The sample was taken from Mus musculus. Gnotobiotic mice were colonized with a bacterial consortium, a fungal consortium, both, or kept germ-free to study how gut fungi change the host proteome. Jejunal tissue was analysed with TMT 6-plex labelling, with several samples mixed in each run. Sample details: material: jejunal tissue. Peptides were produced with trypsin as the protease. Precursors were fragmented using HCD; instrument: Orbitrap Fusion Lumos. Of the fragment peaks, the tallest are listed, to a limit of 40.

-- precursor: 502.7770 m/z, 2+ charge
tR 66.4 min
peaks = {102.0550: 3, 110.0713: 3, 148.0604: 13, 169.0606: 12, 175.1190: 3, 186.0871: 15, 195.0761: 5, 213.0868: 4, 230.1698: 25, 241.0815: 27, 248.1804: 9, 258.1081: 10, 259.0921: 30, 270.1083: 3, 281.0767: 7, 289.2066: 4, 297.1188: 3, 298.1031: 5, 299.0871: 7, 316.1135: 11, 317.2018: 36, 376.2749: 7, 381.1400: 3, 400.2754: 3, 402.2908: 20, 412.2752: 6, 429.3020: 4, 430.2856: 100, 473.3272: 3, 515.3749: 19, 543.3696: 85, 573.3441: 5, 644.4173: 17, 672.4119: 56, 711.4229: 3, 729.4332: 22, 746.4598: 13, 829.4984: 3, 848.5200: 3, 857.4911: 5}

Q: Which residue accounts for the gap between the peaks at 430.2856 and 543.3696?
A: It works out to 113.0840, which fits leucine or isoleucine (L/I) (residue mass 113.0841).

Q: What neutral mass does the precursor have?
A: 1003.539 Da, where the mass equals 2 times (m/z − 1.00728).

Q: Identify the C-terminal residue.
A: That is glutamate (E).

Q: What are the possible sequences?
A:
1) [TMT6plex]-SLLEGQE [99%]

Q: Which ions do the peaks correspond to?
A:
b2 430.2856
b3 543.3696
b4 672.4119
b1 317.2018
y2-NH3 259.0921
cleaved tag 230.1698
b5 729.4332
a2 402.2908
a3 515.3749
a4 644.4173
int GQ 186.0871
y1 148.0604
y3-NH3 316.1135
y2-H2O 258.1081
b2-H2O 412.2752
b6 857.4911
a1 289.2066
a6 829.4984
immonium E 102.0550
b5-H2O 711.4229

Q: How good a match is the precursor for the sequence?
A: The calculated value is m/z 502.7767, and the resulting error is +0.6 ppm.

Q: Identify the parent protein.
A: Keratin, type I cytoskeletal 19 (Krt19, P19001), residues 385 to 391.

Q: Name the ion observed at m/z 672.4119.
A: m/z 672.4119, ion b4, the first 4 residues (SLLE), charge 1+.

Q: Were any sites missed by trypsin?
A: Zero missed sites.